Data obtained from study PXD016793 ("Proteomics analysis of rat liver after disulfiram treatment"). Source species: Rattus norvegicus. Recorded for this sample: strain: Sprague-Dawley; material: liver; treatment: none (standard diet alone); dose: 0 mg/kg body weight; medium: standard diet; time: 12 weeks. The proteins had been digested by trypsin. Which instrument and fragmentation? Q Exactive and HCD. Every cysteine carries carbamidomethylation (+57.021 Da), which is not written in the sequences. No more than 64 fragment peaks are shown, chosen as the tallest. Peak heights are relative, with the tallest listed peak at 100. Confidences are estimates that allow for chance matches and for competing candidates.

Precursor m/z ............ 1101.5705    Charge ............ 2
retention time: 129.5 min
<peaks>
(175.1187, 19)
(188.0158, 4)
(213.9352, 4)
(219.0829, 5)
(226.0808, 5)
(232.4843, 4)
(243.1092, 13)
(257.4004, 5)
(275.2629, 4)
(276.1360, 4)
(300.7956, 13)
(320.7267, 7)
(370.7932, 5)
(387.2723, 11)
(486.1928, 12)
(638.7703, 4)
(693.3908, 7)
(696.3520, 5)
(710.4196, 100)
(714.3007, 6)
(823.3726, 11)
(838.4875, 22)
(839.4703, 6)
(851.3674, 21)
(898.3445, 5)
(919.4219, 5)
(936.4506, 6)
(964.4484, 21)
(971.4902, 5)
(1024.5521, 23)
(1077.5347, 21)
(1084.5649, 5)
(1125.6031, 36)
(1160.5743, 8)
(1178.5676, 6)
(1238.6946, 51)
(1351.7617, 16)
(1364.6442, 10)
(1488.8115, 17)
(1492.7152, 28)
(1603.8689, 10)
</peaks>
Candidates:
1. NQQDLDHILTWQPPEVIR [firm, 99%]
PTMs: none; Theoretical neutral mass: 2201.1229 Da; Precursor neutral mass: 2201.126 Da; Order taken from the database: N1-Q2, Q3-D4, P13-E15, V16-I17
Explained peaks: y1 175.1187, b2-NH3 226.0808, b2 243.1092, y3 387.2723, b4 486.1928, y6-NH3 693.3908, y6 710.4196, b6 714.3007, a7 823.3726, y7 838.4875, b7 851.3674, a8 936.4506, b8 964.4484, y8 1024.5521, b9 1077.5347, y9 1125.6031, b10-H2O 1160.5743, b10 1178.5676, y10 1238.6946, y11 1351.7617, b11 1364.6442, y12 1488.8115, b12 1492.7152, y13 1603.8689